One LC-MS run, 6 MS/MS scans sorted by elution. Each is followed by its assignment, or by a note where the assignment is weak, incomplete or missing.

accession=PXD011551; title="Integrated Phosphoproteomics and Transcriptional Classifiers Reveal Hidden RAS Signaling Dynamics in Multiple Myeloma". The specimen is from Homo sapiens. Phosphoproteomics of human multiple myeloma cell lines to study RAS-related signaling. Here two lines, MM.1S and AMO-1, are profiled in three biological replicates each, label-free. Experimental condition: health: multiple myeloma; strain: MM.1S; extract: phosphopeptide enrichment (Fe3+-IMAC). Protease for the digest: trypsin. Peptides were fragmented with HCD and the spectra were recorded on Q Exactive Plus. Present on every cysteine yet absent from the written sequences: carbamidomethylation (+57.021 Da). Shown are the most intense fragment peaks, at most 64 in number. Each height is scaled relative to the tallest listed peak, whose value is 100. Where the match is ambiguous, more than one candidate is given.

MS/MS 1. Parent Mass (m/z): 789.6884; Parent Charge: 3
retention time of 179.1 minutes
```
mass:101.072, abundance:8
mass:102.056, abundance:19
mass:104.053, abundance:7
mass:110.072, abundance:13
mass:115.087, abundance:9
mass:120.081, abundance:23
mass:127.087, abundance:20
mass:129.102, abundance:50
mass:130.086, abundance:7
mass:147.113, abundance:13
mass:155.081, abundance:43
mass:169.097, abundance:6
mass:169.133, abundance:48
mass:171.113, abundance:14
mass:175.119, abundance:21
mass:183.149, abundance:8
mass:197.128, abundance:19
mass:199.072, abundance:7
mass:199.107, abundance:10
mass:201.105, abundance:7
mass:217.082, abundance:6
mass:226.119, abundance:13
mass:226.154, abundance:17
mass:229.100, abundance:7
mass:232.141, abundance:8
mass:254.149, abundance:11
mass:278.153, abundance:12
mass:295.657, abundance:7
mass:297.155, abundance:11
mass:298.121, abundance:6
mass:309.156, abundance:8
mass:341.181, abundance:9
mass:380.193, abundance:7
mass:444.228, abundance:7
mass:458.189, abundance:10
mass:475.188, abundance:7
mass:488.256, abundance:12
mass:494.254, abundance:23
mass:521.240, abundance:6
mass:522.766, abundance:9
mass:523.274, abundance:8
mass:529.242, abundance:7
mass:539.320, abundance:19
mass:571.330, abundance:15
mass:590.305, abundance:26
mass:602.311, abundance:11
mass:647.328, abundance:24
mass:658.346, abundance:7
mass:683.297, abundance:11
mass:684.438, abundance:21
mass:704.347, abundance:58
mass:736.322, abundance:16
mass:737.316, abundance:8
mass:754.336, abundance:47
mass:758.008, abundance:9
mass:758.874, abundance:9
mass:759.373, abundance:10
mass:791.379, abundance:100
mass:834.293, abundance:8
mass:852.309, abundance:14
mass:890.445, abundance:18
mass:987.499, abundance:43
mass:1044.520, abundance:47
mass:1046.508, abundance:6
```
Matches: {"TGSET[Phospho]PQAPMSGVGPVSGGPGGFGR": "likely, 65%", "TGS[Phospho]ETPQAPMSGVGPVSGGPGGFGR": "unlikely, 20%", "T[Phospho]GSETPQAPMSGVGPVSGGPGGFGR": "unlikely, 10%"}
The site of the modification is ambiguous.
Fragment annotation for the leading candidate:
101.072,immonium Q
102.056,immonium E
104.053,immonium M
120.081,immonium F
127.087,internal GP-CO
155.081,internal GP
169.097,internal AP
169.133,internal PV-CO
175.119,y1
197.128,internal PV
199.072,internal SE-H2O
201.105,internal PM-CO
217.082,internal SE
226.119,internal PQ
229.100,internal PM
232.141,y2
254.149,internal VGP
295.657,y6 2+
297.155,internal PQA
341.181,internal GPVS
458.189,b5-H3PO4
494.254,y11 2+
522.766,y12 2+
529.242,internal PMSGVG
590.305,y6
647.328,y7
683.297,b7-H3PO4
704.347,y8
754.336,b8-H3PO4
791.379,y9
852.309,b8
890.445,y10
987.499,y11
1044.520,y12

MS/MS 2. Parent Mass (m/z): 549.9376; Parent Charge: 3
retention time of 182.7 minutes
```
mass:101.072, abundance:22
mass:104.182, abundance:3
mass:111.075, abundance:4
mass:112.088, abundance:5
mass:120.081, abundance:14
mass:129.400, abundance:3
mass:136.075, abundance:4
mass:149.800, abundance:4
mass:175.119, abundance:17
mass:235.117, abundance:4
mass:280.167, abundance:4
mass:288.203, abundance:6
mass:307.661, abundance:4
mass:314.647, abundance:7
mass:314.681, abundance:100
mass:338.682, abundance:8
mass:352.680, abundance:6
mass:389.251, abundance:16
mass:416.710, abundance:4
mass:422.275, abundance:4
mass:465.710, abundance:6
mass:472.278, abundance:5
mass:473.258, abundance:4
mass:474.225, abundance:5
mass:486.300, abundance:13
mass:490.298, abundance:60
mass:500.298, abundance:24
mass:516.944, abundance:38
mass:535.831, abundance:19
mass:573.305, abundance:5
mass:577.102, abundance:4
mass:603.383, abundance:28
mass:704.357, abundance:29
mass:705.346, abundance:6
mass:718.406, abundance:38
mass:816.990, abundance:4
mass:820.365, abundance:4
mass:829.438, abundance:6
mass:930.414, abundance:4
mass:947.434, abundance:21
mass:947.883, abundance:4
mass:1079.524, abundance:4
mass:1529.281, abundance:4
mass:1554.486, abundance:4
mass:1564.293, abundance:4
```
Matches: {"LRSFS[Phospho]MQDLTTIR": "likely, 75%", "LRS[Phospho]FSMQDLTTIR": "unlikely, 20%"}
The site of the modification is ambiguous.
Fragment annotation for the leading candidate:
101.072,immonium Q
112.088,immonium R-NH3
120.081,immonium F
175.119,y1
288.203,y2
352.680,b6-H3PO4 2+
389.251,y3
416.710,b7-H3PO4 2+
474.225,b8-H3PO4 2+
490.298,y4
603.383,y5
704.357,b6-H3PO4
718.406,y6
829.438,y7-NH3
947.434,b8-H3PO4

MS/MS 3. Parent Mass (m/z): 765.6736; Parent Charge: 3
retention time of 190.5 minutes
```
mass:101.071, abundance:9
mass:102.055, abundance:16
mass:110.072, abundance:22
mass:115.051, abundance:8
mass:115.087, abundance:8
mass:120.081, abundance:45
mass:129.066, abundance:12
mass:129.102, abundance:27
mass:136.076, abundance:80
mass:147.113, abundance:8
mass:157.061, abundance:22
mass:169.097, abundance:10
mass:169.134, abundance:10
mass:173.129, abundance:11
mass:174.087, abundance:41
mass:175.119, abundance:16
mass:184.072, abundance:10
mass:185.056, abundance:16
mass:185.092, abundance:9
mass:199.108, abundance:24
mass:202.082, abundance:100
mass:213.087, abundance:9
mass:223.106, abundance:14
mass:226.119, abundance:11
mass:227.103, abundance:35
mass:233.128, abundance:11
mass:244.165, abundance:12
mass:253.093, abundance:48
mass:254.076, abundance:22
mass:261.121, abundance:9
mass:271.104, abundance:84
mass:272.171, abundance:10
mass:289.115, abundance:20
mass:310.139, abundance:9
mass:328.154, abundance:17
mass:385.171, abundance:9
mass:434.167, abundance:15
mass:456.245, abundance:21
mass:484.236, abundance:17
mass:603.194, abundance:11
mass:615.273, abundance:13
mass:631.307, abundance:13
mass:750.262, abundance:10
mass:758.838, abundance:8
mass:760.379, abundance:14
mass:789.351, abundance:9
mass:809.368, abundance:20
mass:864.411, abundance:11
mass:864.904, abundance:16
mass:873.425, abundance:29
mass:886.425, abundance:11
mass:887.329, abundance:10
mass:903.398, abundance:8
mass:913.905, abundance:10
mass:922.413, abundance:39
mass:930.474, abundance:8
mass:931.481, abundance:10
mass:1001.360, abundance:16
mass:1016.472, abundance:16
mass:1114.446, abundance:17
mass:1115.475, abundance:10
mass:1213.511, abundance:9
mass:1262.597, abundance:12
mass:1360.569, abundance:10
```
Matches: {"NSSYPETGVFVINHFTCRS[Phospho]": "likely, 80%", "NSSYPETGVFVINHFT[Phospho]CRS": "unlikely, 10%"}
The site of the modification is ambiguous.
Fragment annotation for the leading candidate:
102.055,immonium E
110.072,immonium H
120.081,immonium F
136.076,immonium Y
174.087,a2
184.072,b2-H2O
185.056,b2-NH3
199.108,internal PE-CO
202.082,b2
227.103,internal PE
261.121,a3
271.104,b3-H2O
289.115,b3
385.171,internal PETG
434.167,b4-H2O
484.236,internal PETGV
603.194,y4
631.307,internal PETGVF
750.262,y5
758.838,y12 2+
760.379,y13-H3PO4 2+
789.351,y6-H3PO4
809.368,y13 2+
873.425,y15-H3PO4 2+
887.329,y6
903.398,y7-H3PO4
913.905,y15-NH3 2+
922.413,y15 2+
1001.360,y7
1016.472,y8-H3PO4
1114.446,y8
1213.511,y9
1262.597,y10-H3PO4
1360.569,y10

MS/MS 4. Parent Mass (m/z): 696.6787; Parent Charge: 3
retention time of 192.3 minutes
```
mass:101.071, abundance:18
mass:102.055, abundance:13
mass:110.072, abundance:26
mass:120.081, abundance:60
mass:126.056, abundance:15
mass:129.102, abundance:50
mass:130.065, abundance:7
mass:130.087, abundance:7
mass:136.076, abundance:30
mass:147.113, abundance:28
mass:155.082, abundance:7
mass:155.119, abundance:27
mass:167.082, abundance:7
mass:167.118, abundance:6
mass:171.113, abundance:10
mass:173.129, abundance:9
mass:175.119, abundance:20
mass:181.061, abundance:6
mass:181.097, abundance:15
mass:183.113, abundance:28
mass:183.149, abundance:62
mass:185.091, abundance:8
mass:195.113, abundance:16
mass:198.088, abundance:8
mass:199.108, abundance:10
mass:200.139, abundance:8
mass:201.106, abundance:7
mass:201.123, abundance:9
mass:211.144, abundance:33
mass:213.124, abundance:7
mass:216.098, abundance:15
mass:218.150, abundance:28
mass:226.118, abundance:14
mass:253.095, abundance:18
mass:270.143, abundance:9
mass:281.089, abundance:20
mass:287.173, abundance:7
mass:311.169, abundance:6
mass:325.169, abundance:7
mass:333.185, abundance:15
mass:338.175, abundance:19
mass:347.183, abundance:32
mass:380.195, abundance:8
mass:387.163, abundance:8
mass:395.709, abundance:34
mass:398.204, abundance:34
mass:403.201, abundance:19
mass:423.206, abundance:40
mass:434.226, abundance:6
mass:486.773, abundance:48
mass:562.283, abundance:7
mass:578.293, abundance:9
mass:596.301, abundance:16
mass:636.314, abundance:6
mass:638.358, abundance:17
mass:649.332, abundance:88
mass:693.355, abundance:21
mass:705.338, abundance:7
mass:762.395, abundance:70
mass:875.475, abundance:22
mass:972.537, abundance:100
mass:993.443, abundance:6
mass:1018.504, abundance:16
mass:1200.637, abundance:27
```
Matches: {"S[Phospho]LSQPTPPPMPILSQSEAK": "likely, 70%", "SLSQPT[Phospho]PPPMPILSQSEAK": "unlikely, 15%", "SLS[Phospho]QPTPPPMPILSQSEAK": "unlikely, 10%"}
The site of the modification is ambiguous.
Fragment annotation for the leading candidate:
101.071,immonium Q
102.055,immonium E
129.102,y1-H2O
130.087,y1-NH3
147.113,y1
167.118,internal PP-CO
171.113,internal PT-CO
181.097,internal PT-H2O
183.113,b2-H3PO4
183.149,internal PI-CO
195.113,internal PP
198.088,internal SQ-H2O
199.108,internal PT
200.139,y2-H2O
201.123,y2-NH3
211.144,internal PI
216.098,internal SQ
218.150,y2
226.118,internal QP
253.095,a2
270.143,b3-H3PO4
281.089,b2
398.204,b4-H3PO4
423.206,internal PPPM
434.226,y4
486.773,y9 2+
562.283,y5
596.301,b6-H3PO4
693.355,b7-H3PO4
762.395,y7
875.475,y8
972.537,y9
1018.504,b10-H3PO4
1200.637,y11

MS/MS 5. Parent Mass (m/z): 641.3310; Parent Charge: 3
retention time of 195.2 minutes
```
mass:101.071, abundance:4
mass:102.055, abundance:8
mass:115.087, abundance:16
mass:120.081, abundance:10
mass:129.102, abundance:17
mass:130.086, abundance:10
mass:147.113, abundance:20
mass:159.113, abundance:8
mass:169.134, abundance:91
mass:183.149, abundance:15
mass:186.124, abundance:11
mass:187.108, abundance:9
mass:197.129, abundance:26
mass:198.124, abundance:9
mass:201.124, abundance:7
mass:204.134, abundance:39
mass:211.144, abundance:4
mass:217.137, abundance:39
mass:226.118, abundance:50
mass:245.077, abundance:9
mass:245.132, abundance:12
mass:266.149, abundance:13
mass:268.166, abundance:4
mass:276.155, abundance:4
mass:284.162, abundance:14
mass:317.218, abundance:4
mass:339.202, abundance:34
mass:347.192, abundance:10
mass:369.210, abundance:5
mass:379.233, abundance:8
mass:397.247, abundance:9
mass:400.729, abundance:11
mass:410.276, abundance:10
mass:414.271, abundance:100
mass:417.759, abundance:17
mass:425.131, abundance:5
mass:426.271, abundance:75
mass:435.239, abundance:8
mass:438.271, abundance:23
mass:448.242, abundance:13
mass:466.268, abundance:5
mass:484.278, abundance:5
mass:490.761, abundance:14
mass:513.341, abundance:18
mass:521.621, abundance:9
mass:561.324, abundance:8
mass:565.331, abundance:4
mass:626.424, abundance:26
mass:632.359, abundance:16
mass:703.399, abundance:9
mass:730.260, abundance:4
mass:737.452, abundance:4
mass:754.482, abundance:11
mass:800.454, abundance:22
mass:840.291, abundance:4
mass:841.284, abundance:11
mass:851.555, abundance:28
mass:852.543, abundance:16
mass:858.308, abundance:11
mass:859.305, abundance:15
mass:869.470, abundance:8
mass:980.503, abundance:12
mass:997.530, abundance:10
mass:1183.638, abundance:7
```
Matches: {"LMPVSLSVQS[Phospho]PAALTAEK": "probable, 95%"}
Fragment annotation:
101.071,immonium Q
102.055,immonium E
129.102,y1-H2O
130.086,y1-NH3
147.113,y1
217.137,a2
245.132,b2
276.155,y2
347.192,y3
400.729,y8 2+
435.239,y9-H3PO4 2+
448.242,y4
561.324,y5
632.359,y6
703.399,y7
800.454,y8
869.470,y9-H3PO4
997.530,y10-H3PO4
1183.638,y12-H3PO4

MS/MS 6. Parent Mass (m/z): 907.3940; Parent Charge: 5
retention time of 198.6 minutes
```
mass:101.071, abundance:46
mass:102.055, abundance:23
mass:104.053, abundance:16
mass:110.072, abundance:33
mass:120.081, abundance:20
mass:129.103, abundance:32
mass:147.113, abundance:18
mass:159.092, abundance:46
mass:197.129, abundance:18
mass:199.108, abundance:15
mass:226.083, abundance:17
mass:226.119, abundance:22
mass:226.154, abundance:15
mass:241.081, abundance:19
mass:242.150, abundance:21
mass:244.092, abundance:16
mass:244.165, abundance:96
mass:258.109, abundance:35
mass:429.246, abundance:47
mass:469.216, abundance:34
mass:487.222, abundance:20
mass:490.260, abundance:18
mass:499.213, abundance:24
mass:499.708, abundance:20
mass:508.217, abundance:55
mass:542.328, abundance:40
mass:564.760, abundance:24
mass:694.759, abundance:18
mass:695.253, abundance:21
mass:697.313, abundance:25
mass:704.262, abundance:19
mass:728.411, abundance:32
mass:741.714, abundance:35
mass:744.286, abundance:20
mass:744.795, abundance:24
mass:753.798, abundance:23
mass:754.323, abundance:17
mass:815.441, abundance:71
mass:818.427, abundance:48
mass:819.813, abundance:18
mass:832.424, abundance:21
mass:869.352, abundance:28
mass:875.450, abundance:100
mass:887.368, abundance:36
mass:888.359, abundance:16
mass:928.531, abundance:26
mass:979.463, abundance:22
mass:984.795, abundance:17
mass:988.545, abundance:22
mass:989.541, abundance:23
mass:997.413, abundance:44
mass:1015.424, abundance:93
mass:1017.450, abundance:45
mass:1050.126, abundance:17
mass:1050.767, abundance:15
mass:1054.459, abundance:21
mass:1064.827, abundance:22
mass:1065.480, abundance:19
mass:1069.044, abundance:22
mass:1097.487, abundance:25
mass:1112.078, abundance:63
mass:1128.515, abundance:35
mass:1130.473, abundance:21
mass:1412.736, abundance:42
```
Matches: {"ENSRPMGDQIQEPES[Phospho]EHGS[Phospho]EPDFLHNPQMQISWLGQPK": "probable, 90%"}
Fragment annotation:
101.071,immonium Q
102.055,a1
104.053,immonium M
110.072,immonium H
120.081,immonium F
129.103,y1-H2O
147.113,y1
159.092,immonium W
226.083,b2-H2O
226.119,internal PQ
226.154,y2-H2O
242.150,internal QI
244.092,b2
244.165,y2
258.109,internal QE
429.246,y4
469.216,b4-H2O
487.222,b4
499.213,b9-H2O 2+
499.708,b9-NH3 2+
508.217,b9 2+
542.328,y5
564.760,b10 2+
697.313,b6-H2O
728.411,y6
754.323,b7-H2O
815.441,y7
832.424,y14 2+
869.352,b8-H2O
887.368,b8
928.531,y8
997.413,b9-H2O
1015.424,b9
1050.126,y26 3+
1128.515,b10
1412.736,y12